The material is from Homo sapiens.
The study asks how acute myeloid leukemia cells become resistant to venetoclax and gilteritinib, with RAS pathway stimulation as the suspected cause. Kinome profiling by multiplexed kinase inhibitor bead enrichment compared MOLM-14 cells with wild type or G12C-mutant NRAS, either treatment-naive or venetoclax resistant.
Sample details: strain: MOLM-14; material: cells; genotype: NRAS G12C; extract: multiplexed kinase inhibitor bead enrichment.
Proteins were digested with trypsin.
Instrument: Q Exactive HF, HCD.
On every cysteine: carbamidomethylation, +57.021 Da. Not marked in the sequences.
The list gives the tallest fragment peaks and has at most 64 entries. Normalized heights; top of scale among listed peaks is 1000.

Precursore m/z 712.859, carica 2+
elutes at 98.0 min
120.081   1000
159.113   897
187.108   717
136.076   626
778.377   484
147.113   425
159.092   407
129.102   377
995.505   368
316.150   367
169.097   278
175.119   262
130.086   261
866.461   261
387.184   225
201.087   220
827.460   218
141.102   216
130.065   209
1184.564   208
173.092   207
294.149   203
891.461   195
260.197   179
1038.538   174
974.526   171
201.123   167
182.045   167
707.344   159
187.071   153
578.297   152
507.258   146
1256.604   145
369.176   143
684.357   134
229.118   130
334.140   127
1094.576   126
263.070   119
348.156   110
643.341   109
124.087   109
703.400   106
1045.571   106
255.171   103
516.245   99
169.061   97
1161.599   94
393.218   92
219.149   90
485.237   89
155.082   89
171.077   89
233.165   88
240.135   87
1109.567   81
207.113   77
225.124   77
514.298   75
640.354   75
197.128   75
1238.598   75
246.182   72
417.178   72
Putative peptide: SVEAFLAEANVM[+15.9949]K - high, 99%
Modified residues: oxidation on M12
Backbone bonds with an ion: 11 of 12
Species: Homo sapiens
Observed mass: 1423.703 Da
Interpreted peaks: 120.081: Imm-F; 159.113: a2; 187.108: b2; 778.377: y7; 147.113: y1; 129.102: y1-H2O; 316.150: b3; 169.097: b2-H2O; 130.086: y1-NH3; 387.184: b4; 201.087: internal EA; 827.460: y8-CH4SO; 173.092: internal EA-CO; 294.149: y2; 891.461: y8; 1038.538: y9; 974.526: y9-CH4SO; 201.123: internal VE-CO; 707.344: y6; 578.297: y5; 507.258: y4; 369.176: b4-H2O; 229.118: internal VE; 348.156: internal EAF; 643.341: y6-CH4SO; 1045.571: y10-CH4SO; 516.245: b5-H2O; 393.218: y3; 1109.567: y10; 514.298: y5-CH4SO; 1238.598: y11